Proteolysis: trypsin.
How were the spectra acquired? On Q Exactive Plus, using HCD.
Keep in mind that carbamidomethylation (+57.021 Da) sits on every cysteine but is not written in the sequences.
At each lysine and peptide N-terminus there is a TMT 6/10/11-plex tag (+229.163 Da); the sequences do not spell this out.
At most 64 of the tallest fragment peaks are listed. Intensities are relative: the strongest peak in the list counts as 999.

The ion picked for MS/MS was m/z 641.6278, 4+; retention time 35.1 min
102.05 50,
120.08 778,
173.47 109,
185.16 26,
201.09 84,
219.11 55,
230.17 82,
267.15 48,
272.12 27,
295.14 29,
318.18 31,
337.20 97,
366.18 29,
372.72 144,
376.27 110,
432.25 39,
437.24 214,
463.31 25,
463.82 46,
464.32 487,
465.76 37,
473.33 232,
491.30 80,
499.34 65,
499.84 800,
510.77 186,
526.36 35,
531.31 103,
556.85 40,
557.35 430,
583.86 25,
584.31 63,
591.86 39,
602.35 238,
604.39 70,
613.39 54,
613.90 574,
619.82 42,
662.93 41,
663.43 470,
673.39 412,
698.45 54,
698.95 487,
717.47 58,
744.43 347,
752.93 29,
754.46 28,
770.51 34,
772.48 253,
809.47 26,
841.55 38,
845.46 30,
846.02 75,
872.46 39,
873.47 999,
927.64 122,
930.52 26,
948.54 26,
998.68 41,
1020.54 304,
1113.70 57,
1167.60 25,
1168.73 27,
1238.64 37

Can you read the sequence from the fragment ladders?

The neutral mass is 2562.482 Da for the 4+ precursor at m/z 641.6278.

y ions read from the C-terminal end; the starting point is water plus a proton (19.018):
y1 376.27: +357.25 = K(+229.16)
y2 473.33: +97.06 = P
y4 927.64: +454.31 = a gap that fits K(+229.16) + P (order open)
y5 998.68: +71.04 = A
y6 1113.70: +115.02 = D
End of the y ladder to MH+: 1449.79 = an unresolved gap

b-ion series, N-terminus onward, starting at 1.007 (a proton):
b2 432.25: +431.24 = a gap that fits A + M, or T + T, after taking off the terminal +229.16 (order open)
b3 531.31: +99.06 = V
b4 602.35: +71.04 = A
b5 673.39: +71.04 = A
b6 744.43: +71.04 = A
b7 873.47: +129.04 = E
b8 1020.54: +147.07 = F
b9 1167.60: +147.06 = F
b10 1238.64: +71.04 = A

b 1238.64 plus y 1113.70 differs from the neutral mass plus two protons by 212.16 = a gap that fits L/I + V (order open)

That gives [gap 431.24]VAAAEFFA[gap 212.16]DA[gap 454.31]PK; these steps do not settle the rest.

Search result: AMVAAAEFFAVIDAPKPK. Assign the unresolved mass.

431.24: (+229.16)-AM, 431.241 by calculation
212.16: VI, 212.152 by calculation
454.31: PK(+229.16), 454.311 by calculation
Its calculated mass is 2562.485 Da, and the precursor gives 2562.482.

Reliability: confident
Fragment assignments: 376.27 [y1+], 473.33 [y2+], 927.64 [y4+], 464.32 [y4++], 998.68 [y5+], 499.84 [y5++], 1113.70 [y6+], 557.35 [y6++], 613.90 [y7++], 663.43 [y8++], 698.95 [y9++], 772.48 [y10++], 846.02 [y11++], 432.25 [b2+], 531.31 [b3+], 602.35 [b4+], 673.39 [b5+], 744.43 [b6+], 873.47 [b7+], 1020.54 [b8+], 1167.60 [b9+], 1238.64 [b10+], 201.09 [int(AE)], 219.11 [int(FA)], 267.15 [int(FF-CO)], 272.12 [int(AAE)], 295.14 [int(FF)], 318.18 [int(FAV)], 366.18 [int(FFA)], 526.36 [int(APK)], 102.05 [E immonium], 120.08 [F immonium], 230.17 [tag ion]